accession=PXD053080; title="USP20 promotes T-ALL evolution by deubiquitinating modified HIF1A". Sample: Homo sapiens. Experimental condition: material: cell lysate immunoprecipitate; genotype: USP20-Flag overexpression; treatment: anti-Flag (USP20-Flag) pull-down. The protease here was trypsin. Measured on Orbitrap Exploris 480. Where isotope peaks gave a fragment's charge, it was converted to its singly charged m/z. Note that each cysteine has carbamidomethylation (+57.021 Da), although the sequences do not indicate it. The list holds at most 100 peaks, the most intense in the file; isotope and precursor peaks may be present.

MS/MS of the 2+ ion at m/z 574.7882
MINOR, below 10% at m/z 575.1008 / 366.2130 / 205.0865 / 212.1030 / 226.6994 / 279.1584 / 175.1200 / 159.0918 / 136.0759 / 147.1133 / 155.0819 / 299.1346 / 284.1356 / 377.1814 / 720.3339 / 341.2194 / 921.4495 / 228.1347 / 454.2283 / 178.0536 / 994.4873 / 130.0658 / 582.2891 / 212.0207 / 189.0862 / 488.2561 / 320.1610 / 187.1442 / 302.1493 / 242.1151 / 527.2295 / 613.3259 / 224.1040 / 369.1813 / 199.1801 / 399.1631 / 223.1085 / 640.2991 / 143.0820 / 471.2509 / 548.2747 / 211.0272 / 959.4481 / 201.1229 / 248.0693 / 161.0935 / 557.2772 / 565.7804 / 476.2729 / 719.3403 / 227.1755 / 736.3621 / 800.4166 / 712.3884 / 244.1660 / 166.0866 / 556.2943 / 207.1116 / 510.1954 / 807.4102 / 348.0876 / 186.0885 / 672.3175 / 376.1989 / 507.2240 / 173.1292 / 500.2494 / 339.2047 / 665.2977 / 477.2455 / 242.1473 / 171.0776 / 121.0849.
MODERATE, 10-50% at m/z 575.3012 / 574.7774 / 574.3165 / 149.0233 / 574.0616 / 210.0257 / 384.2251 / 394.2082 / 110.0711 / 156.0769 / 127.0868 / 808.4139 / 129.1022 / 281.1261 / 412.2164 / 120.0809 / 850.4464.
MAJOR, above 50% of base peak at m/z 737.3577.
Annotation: 737.3577 -> y6, 384.2251 -> a5, 394.2082 -> b5-H2O, 110.0711 -> imm H, 156.0769 -> y1, 127.0868 -> a2, 281.1261 -> b4-H2O, 412.2164 -> b5, 850.4464 -> y7, 212.1030 -> b3, 155.0819 -> b2, 299.1346 -> b4, 284.1356 -> y2, 720.3339 -> y6-NH3, 454.2283 -> int. PLQD, 994.4873 -> y9, 582.2891 -> int. PLQDQ, 242.1151 -> int. PGS, 224.1040 -> int. PGS-H2O, 369.1813 -> y6++, 399.1631 -> y3, 640.2991 -> y5, 201.1229 -> int. SI, 565.7804 -> prec-H2O++, 719.3403 -> y6-H2O, 510.1954 -> y4-NH3, 173.1292 -> int. SI-CO, 339.2047 -> int. PLQ
Suggested sequence: GPGSIPLQDQH
How sure: very strong
Modifications: none
Molecular formula: C49H77N15O17
Calculated monoisotopic mass: 1147.5622 Da
Precursor mass error: -0.3 ppm
Matched intensity: 38%
Source protein: E3 ubiquitin-protein ligase HERC2 (HERC2, O95714)
Observed mass: 1147.562 Da
Order not fixed by the main ion series: G1-P2, L7-Q8